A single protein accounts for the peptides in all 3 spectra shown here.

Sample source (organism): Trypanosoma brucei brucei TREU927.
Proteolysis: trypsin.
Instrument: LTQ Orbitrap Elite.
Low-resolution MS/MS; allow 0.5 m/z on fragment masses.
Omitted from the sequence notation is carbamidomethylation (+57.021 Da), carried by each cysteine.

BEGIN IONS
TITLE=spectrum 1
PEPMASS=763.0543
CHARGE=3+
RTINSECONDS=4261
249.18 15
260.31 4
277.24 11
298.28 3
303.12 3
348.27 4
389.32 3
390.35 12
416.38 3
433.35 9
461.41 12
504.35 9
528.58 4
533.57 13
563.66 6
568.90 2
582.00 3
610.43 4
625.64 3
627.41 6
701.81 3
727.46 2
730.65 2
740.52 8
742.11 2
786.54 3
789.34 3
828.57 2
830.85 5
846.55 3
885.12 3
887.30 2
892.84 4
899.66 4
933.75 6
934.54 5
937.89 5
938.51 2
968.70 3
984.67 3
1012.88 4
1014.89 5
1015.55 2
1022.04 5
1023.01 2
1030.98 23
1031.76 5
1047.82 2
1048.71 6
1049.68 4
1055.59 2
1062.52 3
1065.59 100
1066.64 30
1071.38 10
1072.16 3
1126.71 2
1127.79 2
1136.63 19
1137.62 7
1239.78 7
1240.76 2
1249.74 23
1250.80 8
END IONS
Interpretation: NIWTIEQVAALDSDQVDELK, secure, 99%
Annotation:
* 260.31 = y2
* 389.32 = y3
* 504.35 = y4
* 610.43 = b5-H2O
* 740.52 = b6-NH3
* 828.57 = y7-H2O
* 846.55 = y7
* 887.30 = y16 2+
* 933.75 = y8
* 937.89 = y17 2+
* 984.67 = b8
* 1030.98 = y18 2+
* 1048.71 = y9
* 1049.68 = y9 M+1
* 1055.59 = b9
* 1071.38 = b19 2+
* 1126.71 = b10
* 1239.78 = b11
* 1240.76 = b11 M+1

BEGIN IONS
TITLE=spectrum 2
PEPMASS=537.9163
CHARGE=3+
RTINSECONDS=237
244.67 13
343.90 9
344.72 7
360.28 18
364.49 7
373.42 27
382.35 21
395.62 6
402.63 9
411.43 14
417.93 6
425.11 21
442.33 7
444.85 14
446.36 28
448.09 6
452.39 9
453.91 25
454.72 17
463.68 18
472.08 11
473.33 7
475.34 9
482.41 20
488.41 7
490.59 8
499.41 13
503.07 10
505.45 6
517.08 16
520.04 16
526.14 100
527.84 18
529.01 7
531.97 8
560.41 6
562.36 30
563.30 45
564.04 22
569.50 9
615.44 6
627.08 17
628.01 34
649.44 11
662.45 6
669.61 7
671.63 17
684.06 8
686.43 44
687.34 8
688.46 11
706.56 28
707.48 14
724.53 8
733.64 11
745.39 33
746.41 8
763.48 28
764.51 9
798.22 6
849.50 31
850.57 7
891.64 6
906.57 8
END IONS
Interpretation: KQAASEAYGGSSDGGAR, secure, 99%
Annotation:
* 343.90 = b7 2+
* 360.28 = y4
* 382.35 = y9 2+ or b4-NH3
* 444.85 = b9-H2O 2+
* 453.91 = b9 2+
* 473.33 = b10-H2O 2+
* 475.34 = y5
* 482.41 = b10 2+
* 499.41 = y11 2+
* 526.14 = b11 2+
* 560.41 = b12-H2O 2+
* 562.36 = y6
* 563.30 = y12 2+
* 569.50 = b12 2+
* 615.44 = b6
* 627.08 = b13 2+
* 649.44 = y7
* 684.06 = b15 2+
* 686.43 = b7
* 687.34 = b7 M+1
* 763.48 = y9
* 764.51 = y9 M+1
* 849.50 = b8
* 850.57 = b8 M+1
* 906.57 = b9

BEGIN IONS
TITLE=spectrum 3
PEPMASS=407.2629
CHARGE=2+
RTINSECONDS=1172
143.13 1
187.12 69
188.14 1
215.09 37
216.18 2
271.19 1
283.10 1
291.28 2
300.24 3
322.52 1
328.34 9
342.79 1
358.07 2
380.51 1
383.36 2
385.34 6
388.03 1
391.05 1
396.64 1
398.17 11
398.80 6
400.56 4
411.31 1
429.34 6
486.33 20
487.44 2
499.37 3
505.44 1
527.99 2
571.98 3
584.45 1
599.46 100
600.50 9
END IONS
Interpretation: TIITPLR, probable, 95%
Annotation:
* 187.12 = a2
* 215.09 = b2
* 328.34 = b3
* 385.34 = y3
* 398.17 = prec-H2O 2+
* 429.34 = b4
* 486.33 = y4
* 487.44 = y4 M+1
* 599.46 = y5
* 600.50 = y5 M+1

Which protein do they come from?
Uncharacterized protein (Tb09.160.2250, Q38FG8).

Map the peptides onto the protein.
NIWTIEQVAALDSDQVDELK (69-88), TIITPLR (105-111), KQAASEAYGGSSDGGAR (176-192).

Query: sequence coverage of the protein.
Together they cover 44 out of 198 residues (22%).